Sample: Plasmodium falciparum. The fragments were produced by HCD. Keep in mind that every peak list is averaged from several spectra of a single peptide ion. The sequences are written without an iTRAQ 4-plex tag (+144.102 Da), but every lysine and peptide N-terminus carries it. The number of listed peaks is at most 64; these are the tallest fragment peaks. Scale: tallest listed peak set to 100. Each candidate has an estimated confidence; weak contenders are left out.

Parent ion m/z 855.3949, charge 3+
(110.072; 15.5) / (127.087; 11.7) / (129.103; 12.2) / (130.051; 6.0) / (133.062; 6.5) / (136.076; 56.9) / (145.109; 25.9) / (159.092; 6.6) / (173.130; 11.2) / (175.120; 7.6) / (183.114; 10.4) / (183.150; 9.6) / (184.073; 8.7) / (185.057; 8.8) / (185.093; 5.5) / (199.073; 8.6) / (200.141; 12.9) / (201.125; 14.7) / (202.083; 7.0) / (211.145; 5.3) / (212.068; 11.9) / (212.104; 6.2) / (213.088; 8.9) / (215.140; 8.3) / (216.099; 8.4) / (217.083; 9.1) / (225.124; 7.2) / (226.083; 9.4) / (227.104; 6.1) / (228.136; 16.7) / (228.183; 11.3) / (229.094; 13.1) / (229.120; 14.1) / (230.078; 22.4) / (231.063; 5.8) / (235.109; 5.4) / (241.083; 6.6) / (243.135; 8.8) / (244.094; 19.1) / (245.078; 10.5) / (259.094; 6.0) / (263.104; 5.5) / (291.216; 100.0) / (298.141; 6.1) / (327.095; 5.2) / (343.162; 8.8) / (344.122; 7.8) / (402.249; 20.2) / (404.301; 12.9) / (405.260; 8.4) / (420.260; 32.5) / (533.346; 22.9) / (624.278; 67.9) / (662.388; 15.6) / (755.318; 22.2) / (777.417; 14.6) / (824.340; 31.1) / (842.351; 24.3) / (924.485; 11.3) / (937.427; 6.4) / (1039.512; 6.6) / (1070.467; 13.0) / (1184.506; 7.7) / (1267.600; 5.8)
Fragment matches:
  291.216 y1 +K
  420.260 y2 +E
  533.346 y3 +L
  662.388 y4 +E
  777.417 y5 +D
  924.485 y6 +F
  1039.512 y7 +D
  1267.600 y9 +NN
  624.278 b4
  755.318 b5 +M
  842.351 b6 +S
  1070.467 b8 +ID
  1184.506 b9 +N
  402.249 y2-H2O
  824.340 b6-H2O
  937.427 b7-H2O
  173.130 int SI-CO
  183.114 int SI-H2O
  184.073 int SN-H2O
  200.141 int NI-CO
  201.125 int SI
  202.083 int SN
  215.140 int EL-CO
  217.083 int DE-CO
  225.124 int EL-H2O
  228.136 int NI
  229.094 int NN
  229.120 int ID
  230.078 int ND
  235.109 int DF-CO
  243.135 int EL
  245.078 int DE
  263.104 int DF
  343.162 int IDN
  344.122 int NND
  136.076 imm Y
  145.109 intact tag
Call: YSNDMSIDNINNDFDELEK - 99%
Modifications: only the fixed ones; Elemental formula: C103[13C]6H166N26[15N]2O41S; Monoisotopic mass: 2563.1628 Da; Share of listed intensity explained: 74%; Bonds covered: 13 of 18; Stretches of unproven order: Y1-D4, I7-D8